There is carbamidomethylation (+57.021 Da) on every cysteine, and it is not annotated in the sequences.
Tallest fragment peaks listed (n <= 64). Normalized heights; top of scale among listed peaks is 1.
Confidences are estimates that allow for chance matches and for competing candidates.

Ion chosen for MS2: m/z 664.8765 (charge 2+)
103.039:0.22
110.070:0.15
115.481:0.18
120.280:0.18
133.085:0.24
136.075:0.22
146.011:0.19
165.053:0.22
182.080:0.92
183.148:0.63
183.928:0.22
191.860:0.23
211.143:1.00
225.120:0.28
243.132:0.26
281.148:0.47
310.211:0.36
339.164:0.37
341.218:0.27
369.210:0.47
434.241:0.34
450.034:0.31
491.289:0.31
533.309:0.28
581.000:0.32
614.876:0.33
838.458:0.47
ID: ELNLPTGIPIVY
Chance of being right: 90%
Modifications: none | Calculated mass: 1327.7388 Da | Precursor error: -0.2 ppm | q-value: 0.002 | Measured neutral mass: 1327.738 Da | Cleavage: one end was not made by the enzyme | Stretches of unproven order: E1-L2, N3-I8, P9-I10
Annotated peaks:
182.080: y1
281.148: y2
491.289: y4
243.132: b2
838.458: b8
225.120: b2-H2O
339.164: b3-H2O
310.211: int. PIV
341.218: int. LNL
369.210: int. LPTG
136.075: imm(Y)

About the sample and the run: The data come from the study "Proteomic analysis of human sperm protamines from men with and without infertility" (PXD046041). Organism: Homo sapiens. Recorded for this sample: material: sperm; extract: acid-extracted protamines, gel bands of protamine 1 and 2. Proteins were proteolysed with chymotrypsin. Spectra from Orbitrap Fusion Lumos.